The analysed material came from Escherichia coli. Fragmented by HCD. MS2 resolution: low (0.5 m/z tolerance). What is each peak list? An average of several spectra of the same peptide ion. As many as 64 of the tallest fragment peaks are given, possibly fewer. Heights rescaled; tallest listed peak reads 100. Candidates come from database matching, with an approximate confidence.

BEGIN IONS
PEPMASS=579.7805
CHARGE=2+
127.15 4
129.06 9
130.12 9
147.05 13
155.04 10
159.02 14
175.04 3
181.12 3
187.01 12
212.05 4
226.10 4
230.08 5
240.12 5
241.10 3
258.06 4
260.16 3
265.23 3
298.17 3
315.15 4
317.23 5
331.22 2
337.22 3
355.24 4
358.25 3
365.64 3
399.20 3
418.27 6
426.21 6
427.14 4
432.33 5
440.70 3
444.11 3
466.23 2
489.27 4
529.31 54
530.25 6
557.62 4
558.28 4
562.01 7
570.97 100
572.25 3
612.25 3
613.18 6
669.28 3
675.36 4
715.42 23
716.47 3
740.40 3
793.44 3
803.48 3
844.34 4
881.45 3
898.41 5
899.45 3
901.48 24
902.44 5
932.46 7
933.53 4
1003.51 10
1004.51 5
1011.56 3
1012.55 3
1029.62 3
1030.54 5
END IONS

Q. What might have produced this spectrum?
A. QEGEWPTGVR
How sure: 0.99
Alternatives: n/a

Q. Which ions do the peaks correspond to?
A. 159.02: immonium W, 230.08: a2, 240.12: b2-H2O, 258.06: b2, 265.23: y5^2+, 298.17: b3-NH3, 315.15: b3, 331.22: y3, 358.25: y6^2+, 426.21: b4-H2O, 432.33: y4, 444.11: b4, 529.31: y5, 530.25: y5 M+1, 570.97: parent-H2O^2+, 612.25: b5-H2O, 613.18: b5-NH3, 715.42: y6, 716.47: y6 M+1, 901.48: y8, 902.44: y8 M+1, 1012.55: y9-H2O, 1030.54: y9

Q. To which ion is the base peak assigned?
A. At m/z 570.97: parent-H2O^2+, corresponding to the whole peptide after loss of water.